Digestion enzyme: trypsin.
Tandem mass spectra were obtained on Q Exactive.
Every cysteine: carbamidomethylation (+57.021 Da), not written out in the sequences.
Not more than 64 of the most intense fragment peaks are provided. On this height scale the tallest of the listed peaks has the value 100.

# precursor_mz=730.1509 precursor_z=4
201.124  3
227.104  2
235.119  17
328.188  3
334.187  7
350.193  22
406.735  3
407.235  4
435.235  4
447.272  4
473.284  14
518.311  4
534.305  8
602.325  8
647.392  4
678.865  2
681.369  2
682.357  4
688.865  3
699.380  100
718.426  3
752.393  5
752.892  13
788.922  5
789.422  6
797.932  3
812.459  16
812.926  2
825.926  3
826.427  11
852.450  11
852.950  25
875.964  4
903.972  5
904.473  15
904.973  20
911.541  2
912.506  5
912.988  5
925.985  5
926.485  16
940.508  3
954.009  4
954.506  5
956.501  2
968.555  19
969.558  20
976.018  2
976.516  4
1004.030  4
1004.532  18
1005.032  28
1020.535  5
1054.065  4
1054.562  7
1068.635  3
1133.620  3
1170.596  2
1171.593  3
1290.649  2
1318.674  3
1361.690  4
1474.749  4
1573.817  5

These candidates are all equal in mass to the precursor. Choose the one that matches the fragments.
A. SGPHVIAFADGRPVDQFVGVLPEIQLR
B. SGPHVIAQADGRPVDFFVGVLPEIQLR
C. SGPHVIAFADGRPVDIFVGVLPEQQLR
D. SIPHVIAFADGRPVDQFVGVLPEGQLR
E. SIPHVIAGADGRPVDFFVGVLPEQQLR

The peptide is SIPHVIAFADGRPVDQFVGVLPEGQLR (D). In terms of matched b and y ions, the counts are 0 for A, 0 for B, 0 for C, 17 for D and 5 for E.

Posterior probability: 99%
Ion assignments: {"y4": 473.28, "y5": 602.33, "y6": 699.38, "y6^2": 350.19, "y7": 812.46, "y7^2": 406.74, "y8": 911.54, "y9": 968.56, "b2": 201.12, "b4": 435.24, "b5": 534.31, "b6": 647.39, "b7": 718.43, "b13^2": 681.37, "b16^2": 852.45, "b17^2": 925.99, "b19^2": 1004.03, "y6-NH3": 682.36, "int(PE)": 227.10, "int(PH)": 235.12, "int(PHV)": 334.19, "int(IPHV)": 447.27, "int(PHVIA)": 518.31, "y9 isotope": 969.56}